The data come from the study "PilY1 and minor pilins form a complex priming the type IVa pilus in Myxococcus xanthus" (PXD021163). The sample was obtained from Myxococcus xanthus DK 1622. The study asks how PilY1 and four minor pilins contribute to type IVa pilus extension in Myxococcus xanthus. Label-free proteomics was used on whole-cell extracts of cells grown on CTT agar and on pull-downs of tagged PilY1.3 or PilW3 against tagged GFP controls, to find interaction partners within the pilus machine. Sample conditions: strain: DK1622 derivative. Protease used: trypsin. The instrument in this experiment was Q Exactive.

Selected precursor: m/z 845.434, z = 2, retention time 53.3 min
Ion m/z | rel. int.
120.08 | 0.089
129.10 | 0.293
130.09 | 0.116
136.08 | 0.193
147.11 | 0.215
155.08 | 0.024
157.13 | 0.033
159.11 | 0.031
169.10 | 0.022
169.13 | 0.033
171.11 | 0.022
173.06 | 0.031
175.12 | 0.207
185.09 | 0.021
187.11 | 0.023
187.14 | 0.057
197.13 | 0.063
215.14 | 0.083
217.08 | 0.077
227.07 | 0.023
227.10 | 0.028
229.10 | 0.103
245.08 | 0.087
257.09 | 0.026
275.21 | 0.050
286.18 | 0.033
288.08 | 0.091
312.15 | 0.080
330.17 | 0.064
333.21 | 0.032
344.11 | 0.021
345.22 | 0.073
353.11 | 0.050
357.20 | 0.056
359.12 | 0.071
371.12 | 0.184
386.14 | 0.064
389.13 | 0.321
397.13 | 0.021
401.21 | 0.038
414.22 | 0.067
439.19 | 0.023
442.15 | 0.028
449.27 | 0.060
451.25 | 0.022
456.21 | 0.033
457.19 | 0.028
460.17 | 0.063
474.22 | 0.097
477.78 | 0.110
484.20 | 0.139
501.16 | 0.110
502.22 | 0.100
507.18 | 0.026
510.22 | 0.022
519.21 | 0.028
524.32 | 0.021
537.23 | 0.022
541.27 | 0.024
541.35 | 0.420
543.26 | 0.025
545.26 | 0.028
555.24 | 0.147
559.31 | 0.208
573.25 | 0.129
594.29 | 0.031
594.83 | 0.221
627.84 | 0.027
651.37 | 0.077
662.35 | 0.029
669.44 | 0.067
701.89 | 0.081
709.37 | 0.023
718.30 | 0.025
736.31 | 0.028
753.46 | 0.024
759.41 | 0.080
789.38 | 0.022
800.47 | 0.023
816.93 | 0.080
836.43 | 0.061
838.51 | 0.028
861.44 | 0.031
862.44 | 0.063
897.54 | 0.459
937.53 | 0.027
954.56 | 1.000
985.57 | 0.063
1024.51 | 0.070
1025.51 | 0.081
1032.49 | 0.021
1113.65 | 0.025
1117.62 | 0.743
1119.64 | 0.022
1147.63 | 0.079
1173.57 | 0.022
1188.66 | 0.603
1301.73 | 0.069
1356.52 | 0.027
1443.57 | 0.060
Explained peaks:
ion	m/z
y1 +R	175.12
y3 +GL	345.22
y5 +PV	541.35
y6 +K	669.44
y7 +M	800.47
y8 +P	897.54
y8^2+	449.27
y9 +G	954.56
y9^2+	477.78
y10 +Y	1117.62
y10^2+	559.31
y11 +A	1188.66
y11^2+	594.83
y12 +L	1301.73
y12^2+	651.37
y13^2+ +T	701.89
y14^2+ +D	759.41
y15^2+ +D	816.93
b2 +GD	173.06
b3 +D	288.08
b4 +T	389.13
b5 +L	502.22
b6 +A	573.25
b7 +Y	736.31
y5-NH3	524.32
y9-NH3	937.53
b4-H2O	371.12
b5-H2O	484.20
b6-H2O	555.24
b7-H2O	718.30
a5	474.22
a6	545.26
prec-H2O^2+	836.43
int. GP	155.08
int. PV-CO	169.13
int. GL	171.11
int. TL-CO	187.14
int. PV	197.13
int. TL	215.14
int. DT	217.08
int. PM	229.10
int. TLA	286.18
int. DTL-H2O	312.15
int. DTL	330.17
int. PMK	357.20
int. GPMK	414.22
immonium Y	136.08
Best hit: GDDTLAYGPMKPVGLR, 0.99
Modifications: none; Monoisotopic mass: 1688.8556 Da; Intensity explained: 73%; Bonds covered: 13 of 15; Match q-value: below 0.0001; Source protein: Methylenetetrahydrofolate--tRNA-(uracil-5-)-methyltransferase TrmFO (trmFO, Q9S449); Protein positions: 239-254; Protein's organism: Myxococcus xanthus; Precursor neutral mass: 1688.853 Da; Stretches of unproven order: P12-V13, G14-L15